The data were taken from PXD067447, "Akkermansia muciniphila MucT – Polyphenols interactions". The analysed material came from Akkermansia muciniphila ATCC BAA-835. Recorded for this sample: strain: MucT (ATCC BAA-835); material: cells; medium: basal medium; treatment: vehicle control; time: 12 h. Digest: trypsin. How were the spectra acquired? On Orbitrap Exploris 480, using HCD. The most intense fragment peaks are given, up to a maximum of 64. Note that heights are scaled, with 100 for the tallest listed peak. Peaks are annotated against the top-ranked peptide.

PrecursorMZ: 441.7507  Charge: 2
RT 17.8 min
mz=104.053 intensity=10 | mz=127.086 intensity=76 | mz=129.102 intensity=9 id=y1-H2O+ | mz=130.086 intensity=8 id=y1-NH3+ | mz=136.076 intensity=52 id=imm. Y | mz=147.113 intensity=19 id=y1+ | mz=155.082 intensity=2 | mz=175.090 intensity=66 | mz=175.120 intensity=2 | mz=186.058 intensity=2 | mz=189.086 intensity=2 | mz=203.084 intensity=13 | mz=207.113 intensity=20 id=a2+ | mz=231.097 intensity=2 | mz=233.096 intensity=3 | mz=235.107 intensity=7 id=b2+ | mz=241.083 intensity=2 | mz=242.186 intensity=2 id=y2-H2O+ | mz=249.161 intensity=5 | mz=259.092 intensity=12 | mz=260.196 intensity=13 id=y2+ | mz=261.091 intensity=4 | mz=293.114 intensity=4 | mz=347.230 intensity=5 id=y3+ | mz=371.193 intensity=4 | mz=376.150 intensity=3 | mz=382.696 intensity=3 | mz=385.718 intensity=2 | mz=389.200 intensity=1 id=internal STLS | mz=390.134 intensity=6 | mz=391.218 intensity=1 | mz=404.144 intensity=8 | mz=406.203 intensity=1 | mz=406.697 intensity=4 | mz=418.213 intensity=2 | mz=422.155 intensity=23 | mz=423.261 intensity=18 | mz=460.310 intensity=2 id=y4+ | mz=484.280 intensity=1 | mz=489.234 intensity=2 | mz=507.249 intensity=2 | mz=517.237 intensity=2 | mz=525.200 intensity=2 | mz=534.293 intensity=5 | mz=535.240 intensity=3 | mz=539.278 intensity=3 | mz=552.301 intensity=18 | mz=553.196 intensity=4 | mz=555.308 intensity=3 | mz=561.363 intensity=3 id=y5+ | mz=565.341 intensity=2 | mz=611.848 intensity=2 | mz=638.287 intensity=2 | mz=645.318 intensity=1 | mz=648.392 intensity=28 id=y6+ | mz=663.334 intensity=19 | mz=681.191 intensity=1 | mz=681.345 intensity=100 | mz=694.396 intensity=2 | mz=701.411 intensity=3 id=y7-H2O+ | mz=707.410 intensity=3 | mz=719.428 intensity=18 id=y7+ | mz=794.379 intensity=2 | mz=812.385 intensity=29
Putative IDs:
  YASTLSIK (prob. 0.99)
Molecular formula: C40H67N9O13
Backbone bonds with an ion: 7 of 7
Source protein: Tetratricopeptide repeat protein (Amuc_0543, B2UP11)
Location: 106-113
Organism: Akkermansia muciniphila
Neutral mass: 881.487 Da
Residues whose order the peaks leave open: none
Apparently also in the isolation window: AMEEYIK/2 at m/z 442.22, with b2+ 203.084, y3+ 423.261, y4+ 552.301, y5+ 681.345, y6+ 812.385